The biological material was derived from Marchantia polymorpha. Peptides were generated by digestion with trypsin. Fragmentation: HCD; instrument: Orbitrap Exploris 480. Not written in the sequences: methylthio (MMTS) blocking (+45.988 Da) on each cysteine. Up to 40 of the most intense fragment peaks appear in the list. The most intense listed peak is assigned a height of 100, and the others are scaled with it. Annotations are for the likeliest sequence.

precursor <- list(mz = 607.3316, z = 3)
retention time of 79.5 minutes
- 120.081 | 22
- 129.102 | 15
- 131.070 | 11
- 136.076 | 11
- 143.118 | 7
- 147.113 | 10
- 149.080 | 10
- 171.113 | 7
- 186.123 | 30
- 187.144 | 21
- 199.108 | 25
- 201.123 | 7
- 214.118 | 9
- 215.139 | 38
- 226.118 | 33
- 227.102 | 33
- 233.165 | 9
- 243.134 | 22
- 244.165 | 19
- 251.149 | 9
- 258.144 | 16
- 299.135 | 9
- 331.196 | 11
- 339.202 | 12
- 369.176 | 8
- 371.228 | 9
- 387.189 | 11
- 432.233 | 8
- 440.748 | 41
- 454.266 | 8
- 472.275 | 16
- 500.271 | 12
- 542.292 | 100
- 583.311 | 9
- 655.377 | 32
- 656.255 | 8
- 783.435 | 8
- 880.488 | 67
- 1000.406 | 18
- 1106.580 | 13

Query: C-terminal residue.
Lysine, written K.

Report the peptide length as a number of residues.
A total of 17 residues.

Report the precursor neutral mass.
Evaluating 3 × (m/z − 1.00728) gives 1818.973 Da.

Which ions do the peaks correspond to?
y1-H2O = 129.102, internal GI-CO = 143.118, y1 = 147.113, internal GI = 171.113, internal TP = 199.108, y4-H2O 2+ = 214.118, a2 = 215.139, internal PQ = 226.118, internal PE = 227.102, b2 = 243.134, y2 = 244.165, internal SGI = 258.144, internal PNS = 299.135, y3 = 331.196, internal PQI = 339.202, b4-H2O = 369.176, internal SGIL = 371.228, b4 = 387.189, y8-NH3 2+ = 432.233, y8 2+ = 440.748, a5 = 472.275, b5 = 500.271, y5 = 542.292, y6 = 655.377, y7 = 783.435, y8 = 880.488, y10 = 1106.580

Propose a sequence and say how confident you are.
LESGILTPEPQIPNSPK, almost certain